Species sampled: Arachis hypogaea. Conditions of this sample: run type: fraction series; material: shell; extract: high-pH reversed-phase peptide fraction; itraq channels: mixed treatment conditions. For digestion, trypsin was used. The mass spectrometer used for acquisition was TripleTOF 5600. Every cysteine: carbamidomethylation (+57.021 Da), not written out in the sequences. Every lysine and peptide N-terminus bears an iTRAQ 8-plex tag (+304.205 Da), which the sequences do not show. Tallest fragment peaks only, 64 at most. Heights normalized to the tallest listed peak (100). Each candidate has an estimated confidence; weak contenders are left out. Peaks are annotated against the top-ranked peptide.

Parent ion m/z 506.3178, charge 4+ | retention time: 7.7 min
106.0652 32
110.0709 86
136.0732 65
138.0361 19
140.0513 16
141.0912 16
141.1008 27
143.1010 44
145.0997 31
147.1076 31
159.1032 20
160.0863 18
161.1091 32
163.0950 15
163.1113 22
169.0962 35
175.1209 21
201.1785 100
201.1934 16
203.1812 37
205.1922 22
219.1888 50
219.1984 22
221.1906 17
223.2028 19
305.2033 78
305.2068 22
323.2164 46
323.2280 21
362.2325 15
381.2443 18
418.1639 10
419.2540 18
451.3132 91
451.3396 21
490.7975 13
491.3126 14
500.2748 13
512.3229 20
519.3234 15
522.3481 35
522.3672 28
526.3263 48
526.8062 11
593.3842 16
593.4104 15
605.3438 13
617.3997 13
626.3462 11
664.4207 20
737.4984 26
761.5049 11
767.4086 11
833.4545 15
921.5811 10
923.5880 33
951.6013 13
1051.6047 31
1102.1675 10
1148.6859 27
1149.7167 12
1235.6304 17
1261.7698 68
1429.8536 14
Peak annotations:
* 381.24 = y5++
* 451.31 = y1
* 490.80 = b4++
* 522.35 = y2
* 526.33 = b5++
* 593.38 = y3
* 664.42 = y4
* 737.50 = b1
* 923.59 = b3
* 1148.69 = b6
* 1261.77 = b7
* 1429.85 = b9
Best candidate: KAN[Deamidated]GAPLPAAAK, probable
Modified residues: deamidation on N3
Molecular formula: C70[13C]21H156N23[15N]3O24
Explained intensity: 24%
Bonds covered: 10 of 11
Organism: Arachis hypogaea
Neutral mass: 2021.242 Da